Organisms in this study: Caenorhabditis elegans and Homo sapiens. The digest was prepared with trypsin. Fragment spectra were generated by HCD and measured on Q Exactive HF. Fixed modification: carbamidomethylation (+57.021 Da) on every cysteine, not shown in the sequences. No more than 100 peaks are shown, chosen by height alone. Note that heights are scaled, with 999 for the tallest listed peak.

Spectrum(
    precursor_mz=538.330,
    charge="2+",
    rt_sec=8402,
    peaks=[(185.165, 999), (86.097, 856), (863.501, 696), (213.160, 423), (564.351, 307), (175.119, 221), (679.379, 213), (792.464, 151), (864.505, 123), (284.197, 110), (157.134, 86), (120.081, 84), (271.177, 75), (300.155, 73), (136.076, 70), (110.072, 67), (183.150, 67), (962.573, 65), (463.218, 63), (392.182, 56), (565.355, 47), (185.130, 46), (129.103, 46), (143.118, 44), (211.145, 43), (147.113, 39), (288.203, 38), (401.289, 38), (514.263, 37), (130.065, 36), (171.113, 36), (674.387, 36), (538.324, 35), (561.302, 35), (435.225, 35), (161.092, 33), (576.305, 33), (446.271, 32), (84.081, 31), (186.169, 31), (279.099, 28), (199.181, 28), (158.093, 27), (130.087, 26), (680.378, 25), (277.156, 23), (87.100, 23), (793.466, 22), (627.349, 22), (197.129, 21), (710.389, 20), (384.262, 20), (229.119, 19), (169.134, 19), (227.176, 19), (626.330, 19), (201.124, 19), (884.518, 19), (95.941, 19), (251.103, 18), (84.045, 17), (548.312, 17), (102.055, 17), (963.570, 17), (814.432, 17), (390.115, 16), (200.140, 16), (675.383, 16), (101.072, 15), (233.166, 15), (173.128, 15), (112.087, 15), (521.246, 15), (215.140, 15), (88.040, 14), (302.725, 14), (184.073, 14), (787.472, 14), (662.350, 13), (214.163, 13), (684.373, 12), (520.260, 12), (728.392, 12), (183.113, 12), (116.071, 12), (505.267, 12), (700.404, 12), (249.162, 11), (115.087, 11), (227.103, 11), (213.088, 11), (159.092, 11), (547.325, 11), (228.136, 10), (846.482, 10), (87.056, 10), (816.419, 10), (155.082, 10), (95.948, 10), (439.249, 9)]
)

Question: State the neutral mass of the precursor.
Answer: 1074.645 Da; that is (m/z − 1.00728) times 2.

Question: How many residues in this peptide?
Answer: Residues: 9.

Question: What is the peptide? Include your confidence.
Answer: LVALDYIIR - 99%

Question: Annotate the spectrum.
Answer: 86.097 -> imm L/I, 87.100 -> imm L/I isotope, 88.040 -> imm D, 112.087 -> imm R-NH3, 136.076 -> imm Y, 143.118 -> internal VA-CO, 157.134 -> internal AL-CO, 158.093 -> y1-NH3, 171.113 -> internal VA, 175.119 -> y1, 185.130 -> internal AL, 185.165 -> a2, 186.169 -> a2 isotope, 199.181 -> internal II-CO, 201.124 -> internal LD-CO, 213.160 -> b2, 214.163 -> b2 isotope, 227.176 -> internal II, 229.119 -> internal LD, 249.162 -> internal YI-CO, 251.103 -> internal DY-CO, 271.177 -> y2-NH3, 277.156 -> internal YI, 279.099 -> internal DY, 284.197 -> b3, 288.203 -> y2, 300.155 -> internal ALD, 384.262 -> y3-NH3, 392.182 -> internal LDY, 401.289 -> y3, 463.218 -> internal ALDY, 505.267 -> internal LDYI, 547.325 -> y4-NH3, 564.351 -> y4, 565.355 -> y4 isotope, 662.350 -> y5-NH3, 679.379 -> y5, 680.378 -> y5 isotope, 792.464 -> y6, 793.466 -> y6 isotope, 863.501 -> y7, 864.505 -> y7 isotope, 962.573 -> y8, 963.570 -> y8 isotope